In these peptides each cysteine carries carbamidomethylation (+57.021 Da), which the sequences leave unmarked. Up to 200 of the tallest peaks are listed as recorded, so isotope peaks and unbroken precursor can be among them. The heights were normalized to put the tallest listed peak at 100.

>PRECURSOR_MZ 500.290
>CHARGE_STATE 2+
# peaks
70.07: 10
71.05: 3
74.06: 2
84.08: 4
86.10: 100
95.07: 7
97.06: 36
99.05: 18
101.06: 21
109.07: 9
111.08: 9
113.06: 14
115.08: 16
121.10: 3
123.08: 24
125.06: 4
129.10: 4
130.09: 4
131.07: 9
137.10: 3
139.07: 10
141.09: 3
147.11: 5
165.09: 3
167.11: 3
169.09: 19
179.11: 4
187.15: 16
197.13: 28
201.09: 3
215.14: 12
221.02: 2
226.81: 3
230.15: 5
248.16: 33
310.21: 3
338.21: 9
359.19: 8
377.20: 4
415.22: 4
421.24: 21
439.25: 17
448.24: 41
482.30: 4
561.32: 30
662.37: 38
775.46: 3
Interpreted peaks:
immonium T	74.06
immonium K-NH3	84.08
immonium L/I	86.10
y1-H2O	129.10
y1-NH3	130.09
y1	147.11
internal LT-CO	187.15
a2	197.13
internal AE	201.09
internal LT	215.14
y2-H2O	230.15
y2	248.16
a3	310.21
b3	338.21
y3-H2O	359.19
y3	377.20
internal TLAE	415.22
b4-H2O	421.24
b4	439.25
y4	448.24
y5	561.32
y6	662.37
y7	775.46
Peptide candidates:
1) (pyro)-QILTLAETK	high
Mods: cyclisation to pyroglutamate on the N-terminus
Molecular formula: C45H78N10O15
Calculated monoisotopic mass: 998.5648 Da
Intensity explained: 62%
Cleavages seen: 7 of 8
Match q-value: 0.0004
Order not shown by the fragments: Q1-I2

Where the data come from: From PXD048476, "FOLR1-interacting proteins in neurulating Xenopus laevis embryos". The sample was prepared from Xenopus laevis. Proteolytic enzyme: trypsin. Instrument: Q Exactive.